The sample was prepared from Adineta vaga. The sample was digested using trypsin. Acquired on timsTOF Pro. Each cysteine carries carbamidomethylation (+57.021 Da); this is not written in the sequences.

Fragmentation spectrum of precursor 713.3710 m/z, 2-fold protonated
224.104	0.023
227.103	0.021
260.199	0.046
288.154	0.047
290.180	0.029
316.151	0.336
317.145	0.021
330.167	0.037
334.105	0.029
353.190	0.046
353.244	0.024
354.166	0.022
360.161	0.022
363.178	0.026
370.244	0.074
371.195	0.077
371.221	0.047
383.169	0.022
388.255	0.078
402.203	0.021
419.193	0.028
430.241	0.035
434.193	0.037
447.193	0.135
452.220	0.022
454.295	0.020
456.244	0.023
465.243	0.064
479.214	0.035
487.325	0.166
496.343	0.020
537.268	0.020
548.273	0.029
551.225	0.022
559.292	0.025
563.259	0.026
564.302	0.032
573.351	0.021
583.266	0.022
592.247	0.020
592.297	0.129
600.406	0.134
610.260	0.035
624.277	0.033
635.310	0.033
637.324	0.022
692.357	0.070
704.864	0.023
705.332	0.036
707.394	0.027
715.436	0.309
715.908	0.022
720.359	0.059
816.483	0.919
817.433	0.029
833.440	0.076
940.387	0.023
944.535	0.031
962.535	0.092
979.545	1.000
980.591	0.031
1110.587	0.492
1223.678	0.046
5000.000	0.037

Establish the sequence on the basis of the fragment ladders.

The precursor, m/z 713.3710 with charge state 2+, has neutral mass 1424.727 Da.

With water plus a proton (19.018) as the starting point, the y ladder from the C-terminus reads:
y2 260.199: +241.181 = a gap, perhaps K + L/I
y3 388.255: +128.056 = Q
y4 487.325: +99.070 = V
y5 600.406: +113.081 = L/I
y6 715.436: +115.030 = D
y7 816.483: +101.047 = T
y8 979.545: +163.062 = Y
y9 1110.587: +131.042 = M
y10 1223.678: +113.091 = L/I
Between the last y ion and the whole peptide (MH+): 202.06 = a gap, perhaps D + S

Series: b; read from: N-terminus; start: a proton (1.007):
b? 316.151: +315.144 = an unread stretch
b? 447.193: +131.042 = M
b? 610.260: +163.067 = Y

Sequence with mass gaps: [202.06 Da]LMYTDLVQ[241.181 Da]. Read L as L or I.

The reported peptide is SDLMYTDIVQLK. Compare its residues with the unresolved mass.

202.06 Da is SD, whose residues add up to 202.059.
241.181 Da is LK, whose residues add up to 241.179.
Whole peptide: calculated 1424.722 Da, measured 1424.727.

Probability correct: 0.99
Fragment ions: 260.199 is y2 | 288.154 is a3 | 316.151 is b3 | 330.167 is internal-TDI | 360.161 is internal-DLM | 370.244 is y3-H2O | 388.255 is y3 | 419.193 is a4 | 447.193 is b4 | 456.244 is internal-DIVQ | 487.325 is y4 | 592.247 is b5-H2O | 600.406 is y5 | 610.260 is b5 | 704.864 is parent-NH3++ | 715.436 is y6 | 816.483 is y7 | 979.545 is y8 | 1110.587 is y9 | 1223.678 is y10